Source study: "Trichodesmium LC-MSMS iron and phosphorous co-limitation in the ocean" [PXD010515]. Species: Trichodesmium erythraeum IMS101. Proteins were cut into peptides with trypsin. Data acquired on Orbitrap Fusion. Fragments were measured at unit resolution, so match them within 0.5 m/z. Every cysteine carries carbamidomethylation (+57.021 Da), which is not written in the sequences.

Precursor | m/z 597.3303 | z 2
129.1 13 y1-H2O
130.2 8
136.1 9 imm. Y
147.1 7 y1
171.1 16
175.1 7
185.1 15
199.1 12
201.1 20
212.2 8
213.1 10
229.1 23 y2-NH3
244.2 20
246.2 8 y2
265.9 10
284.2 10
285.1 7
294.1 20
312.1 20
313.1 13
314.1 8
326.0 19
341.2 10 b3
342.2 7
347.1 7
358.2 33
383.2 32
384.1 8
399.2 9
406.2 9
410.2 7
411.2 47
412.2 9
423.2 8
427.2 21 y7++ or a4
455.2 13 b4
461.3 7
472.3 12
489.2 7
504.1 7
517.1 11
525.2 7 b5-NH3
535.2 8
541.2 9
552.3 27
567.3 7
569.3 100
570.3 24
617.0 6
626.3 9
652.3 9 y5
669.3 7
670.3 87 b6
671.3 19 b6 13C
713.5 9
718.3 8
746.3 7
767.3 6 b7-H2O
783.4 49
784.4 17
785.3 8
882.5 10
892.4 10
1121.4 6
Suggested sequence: KIVNSQDYVK
Reliability: 99%
PTMs: none
Calculated monoisotopic mass: 1192.6452 Da
Mass error: +0.7 ppm
Matched intensity: 23%
Source protein: Serine/threonine protein kinase (Tery_1814, Q114K3)
Protein positions: 463-472
Protein's organism: Trichodesmium erythraeum
Observed mass: 1192.646 Da
Order not shown by the fragments: K1-V3, D7-Y8